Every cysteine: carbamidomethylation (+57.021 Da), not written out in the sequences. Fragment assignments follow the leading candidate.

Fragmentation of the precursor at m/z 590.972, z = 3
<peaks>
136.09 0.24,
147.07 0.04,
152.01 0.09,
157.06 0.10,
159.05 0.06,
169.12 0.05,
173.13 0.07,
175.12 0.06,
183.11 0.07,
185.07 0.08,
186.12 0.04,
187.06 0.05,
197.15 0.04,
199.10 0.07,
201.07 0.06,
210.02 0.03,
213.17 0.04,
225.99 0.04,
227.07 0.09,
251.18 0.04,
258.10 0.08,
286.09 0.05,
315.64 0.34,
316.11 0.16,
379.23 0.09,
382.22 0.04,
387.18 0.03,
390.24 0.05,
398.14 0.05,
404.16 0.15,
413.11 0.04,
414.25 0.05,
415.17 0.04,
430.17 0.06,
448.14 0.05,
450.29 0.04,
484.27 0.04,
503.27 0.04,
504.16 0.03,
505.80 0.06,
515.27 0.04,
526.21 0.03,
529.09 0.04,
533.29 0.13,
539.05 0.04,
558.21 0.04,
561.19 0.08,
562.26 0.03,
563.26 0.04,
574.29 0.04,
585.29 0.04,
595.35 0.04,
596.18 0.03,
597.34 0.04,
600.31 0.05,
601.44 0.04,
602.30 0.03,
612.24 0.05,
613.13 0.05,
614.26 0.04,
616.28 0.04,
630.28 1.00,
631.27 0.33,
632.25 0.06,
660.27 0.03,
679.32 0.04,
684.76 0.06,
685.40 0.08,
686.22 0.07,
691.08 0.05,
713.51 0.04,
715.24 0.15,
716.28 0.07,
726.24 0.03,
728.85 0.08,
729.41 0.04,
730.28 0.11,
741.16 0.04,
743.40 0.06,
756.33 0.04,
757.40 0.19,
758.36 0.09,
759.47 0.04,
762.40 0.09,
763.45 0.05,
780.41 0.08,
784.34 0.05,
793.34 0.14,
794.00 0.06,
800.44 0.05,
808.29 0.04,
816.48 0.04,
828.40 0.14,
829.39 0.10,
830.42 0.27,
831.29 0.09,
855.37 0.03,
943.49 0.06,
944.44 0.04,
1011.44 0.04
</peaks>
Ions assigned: {"157.06": "y1-H2O", "175.12": "y1", "286.09": "b2", "315.64": "y6^2", "404.16": "y4", "414.25": "b3", "533.29": "y5", "600.31": "b5", "612.24": "y6-H2O", "630.28": "y6", "631.27": "y6 M+1", "679.32": "y13^2", "715.24": "b6", "716.28": "b6 M+1", "793.34": "y15^2", "828.40": "b7", "830.42": "y8", "831.29": "y8 M+1", "943.49": "y9", "944.44": "y9 M+1"}
What it could be: {"WVQGEDILSLPEGTAR": "very strong, 99%"}
Modifications: none | Monoisotopic mass: 1769.8948 Da | Share of listed intensity explained: 42% | Backbone bonds with an ion: 11 of 15 | Protein: Polyunsaturated fatty acid lipoxygenase ALOX12 (ALOX12, P18054) | Position in protein: 99-114

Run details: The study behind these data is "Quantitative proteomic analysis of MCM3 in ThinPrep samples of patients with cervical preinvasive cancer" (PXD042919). The sample comes from Homo sapiens. Pilot clinical proteomics study testing whether proteins measured in residual ThinPrep cervical cytology samples (notably MCM3 and EVPL) can discriminate women with no lesion (NILM), ASC-US and low-grade lesion or worse (≥LSIL). These runs are the label-free DDA shotgun analyses of individual patient ThinPrep samples, measured in monthly batches on two Orbitrap instruments; targeted PRM was used for quantification. The sample: material: cervical cytology cells (ThinPrep liquid-based sample); method: Orbitrap Fusion Lumos, DDA. The protein sample was treated with trypsin for digestion. Fragment m/z values are accurate only to about 0.5.